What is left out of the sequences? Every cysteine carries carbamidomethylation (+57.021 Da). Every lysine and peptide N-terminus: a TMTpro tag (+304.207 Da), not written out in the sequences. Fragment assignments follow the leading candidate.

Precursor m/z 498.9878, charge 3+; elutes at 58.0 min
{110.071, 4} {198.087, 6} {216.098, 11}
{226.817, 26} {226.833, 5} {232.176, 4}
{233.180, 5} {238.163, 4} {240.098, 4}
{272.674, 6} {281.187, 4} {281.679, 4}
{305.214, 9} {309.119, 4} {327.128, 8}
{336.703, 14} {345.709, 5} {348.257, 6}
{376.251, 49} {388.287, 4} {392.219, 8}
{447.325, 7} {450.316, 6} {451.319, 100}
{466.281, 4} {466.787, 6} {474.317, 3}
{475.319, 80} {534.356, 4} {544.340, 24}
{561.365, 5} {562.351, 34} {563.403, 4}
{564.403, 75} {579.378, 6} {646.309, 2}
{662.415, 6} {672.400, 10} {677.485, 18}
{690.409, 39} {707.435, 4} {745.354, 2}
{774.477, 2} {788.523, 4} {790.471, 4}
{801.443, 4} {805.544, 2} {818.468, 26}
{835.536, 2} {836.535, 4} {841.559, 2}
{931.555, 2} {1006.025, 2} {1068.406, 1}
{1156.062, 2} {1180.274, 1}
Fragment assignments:
* 451.319 = y1 +K
* 564.403 = y2 +I
* 677.485 = y3 +L
* 805.544 = y4 +Q
* 376.251 = b1 +A
* 475.319 = b2 +V
* 562.351 = b3 +S
* 690.409 = b4 +Q
* 818.468 = b5 +Q
* 931.555 = b6 +L
* 788.523 = y4-17
* 544.340 = b3-18
* 672.400 = b4-18
* 801.443 = b5-17
* 348.257 = a1
* 447.325 = a2
* 534.356 = a3
* 662.415 = a4
* 790.471 = a5
* 198.087 = int SQ-18
* 216.098 = int SQ
* 305.214 = tag ion
Call: AVSQQLIK (prob. 99%)
Elemental formula: C55[13C]14H121N13[15N]4O18 | Theoretical neutral mass: 1493.9427 Da | Measured neutral mass: 1493.942 Da | Stretches of unproven order: none

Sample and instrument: Peptides were generated by digestion with trypsin. MS instrument: Orbitrap Fusion Lumos.